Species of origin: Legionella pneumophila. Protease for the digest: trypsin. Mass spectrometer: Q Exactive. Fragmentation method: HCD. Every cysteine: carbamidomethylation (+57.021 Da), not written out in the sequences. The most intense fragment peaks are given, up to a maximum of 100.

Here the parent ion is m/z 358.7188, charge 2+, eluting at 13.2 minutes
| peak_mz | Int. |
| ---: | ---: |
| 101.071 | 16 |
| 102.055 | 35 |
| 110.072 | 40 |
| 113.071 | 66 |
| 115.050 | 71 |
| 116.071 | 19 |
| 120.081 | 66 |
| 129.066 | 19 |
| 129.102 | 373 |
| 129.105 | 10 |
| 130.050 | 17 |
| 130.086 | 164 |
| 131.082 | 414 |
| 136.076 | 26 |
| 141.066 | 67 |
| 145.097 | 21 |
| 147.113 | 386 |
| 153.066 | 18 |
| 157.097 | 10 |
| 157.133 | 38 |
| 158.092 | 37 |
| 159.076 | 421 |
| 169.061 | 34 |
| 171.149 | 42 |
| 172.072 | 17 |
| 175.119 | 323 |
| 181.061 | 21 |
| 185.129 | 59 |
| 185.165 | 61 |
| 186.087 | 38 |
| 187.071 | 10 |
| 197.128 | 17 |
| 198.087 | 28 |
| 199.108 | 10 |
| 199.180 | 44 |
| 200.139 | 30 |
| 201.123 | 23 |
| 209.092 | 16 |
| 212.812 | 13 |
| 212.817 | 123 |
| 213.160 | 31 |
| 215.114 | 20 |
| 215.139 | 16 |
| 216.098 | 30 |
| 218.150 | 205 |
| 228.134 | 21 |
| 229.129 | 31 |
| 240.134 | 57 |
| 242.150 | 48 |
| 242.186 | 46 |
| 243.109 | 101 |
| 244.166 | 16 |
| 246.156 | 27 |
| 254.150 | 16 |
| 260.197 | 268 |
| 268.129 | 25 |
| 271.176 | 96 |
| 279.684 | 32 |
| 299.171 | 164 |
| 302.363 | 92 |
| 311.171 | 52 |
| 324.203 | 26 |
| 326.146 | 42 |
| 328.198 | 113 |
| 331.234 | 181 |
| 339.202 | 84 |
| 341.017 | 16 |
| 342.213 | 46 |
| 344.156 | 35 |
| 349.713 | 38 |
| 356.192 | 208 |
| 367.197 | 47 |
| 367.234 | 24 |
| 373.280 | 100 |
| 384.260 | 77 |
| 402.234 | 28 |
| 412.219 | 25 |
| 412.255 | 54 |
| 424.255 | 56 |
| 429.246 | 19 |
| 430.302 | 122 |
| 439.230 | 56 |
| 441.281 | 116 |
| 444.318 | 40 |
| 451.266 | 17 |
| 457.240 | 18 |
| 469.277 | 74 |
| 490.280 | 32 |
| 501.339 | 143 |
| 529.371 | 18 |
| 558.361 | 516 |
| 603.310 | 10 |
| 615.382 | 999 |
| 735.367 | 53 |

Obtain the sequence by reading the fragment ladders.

The precursor m/z of 358.7188 at charge 2+ translates to a neutral mass of 715.423 Da.

y series, reading in from the C-terminus, initial value water plus a proton (19.018):
y1 147.113: +128.095 = K
y2 260.197: +113.084 = L/I
y3 373.280: +113.083 = L/I
y4 444.318: +71.038 = A
y5 501.339: +57.021 = G
y6 558.361: +57.022 = G
y7 615.382: +57.021 = G
Whole peptide (MH+) minus the last y ion: 101.05 = T

b ladder from the N-terminus, baseline proton = 1.007:
b2 159.076: +158.069 = tentatively A + S, or G + T, order unknown
b3 216.098: +57.022 = G
b(n) 344.156: +128.058 = tentatively Q, or A + G, order unknown
b(n) 457.240: +113.084 = L/I
From the end of the b ladder to the whole peptide (MH+, less water): 241.18 = tentatively K + L/I, order unknown

TGGGALLK matches; calculated mass 715.423 Da. The mass differences alone cannot distinguish L from I.

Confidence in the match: 99%
Fragment assignments: y7 = 615.382; y6 = 558.361; b2 = 159.076; a2 = 131.082; y1 = 147.113; y1-18 = 129.102; y2 = 260.197; int(GGAL) = 299.171; y1-17 = 130.086; y5 = 501.339; int(GGGA) = 243.109; y3 = 373.280; int(GG) = 115.050; b2-18 = 141.066; int(AL) = 185.129; b6-18 = 439.230; int(GAL) = 242.150; y2-18 = 242.186; b5-18 = 326.146; y4 = 444.318; int(AL-28) = 157.133; precursor-18(2+) = 349.713; int(GGA) = 186.087; b5 = 344.156; y6(2+) = 279.684; b3 = 216.098; b3-18 = 198.087; a6 = 429.246; int(GA) = 129.066; b6 = 457.240; int(GGG) = 172.072; int(GA-28) = 101.071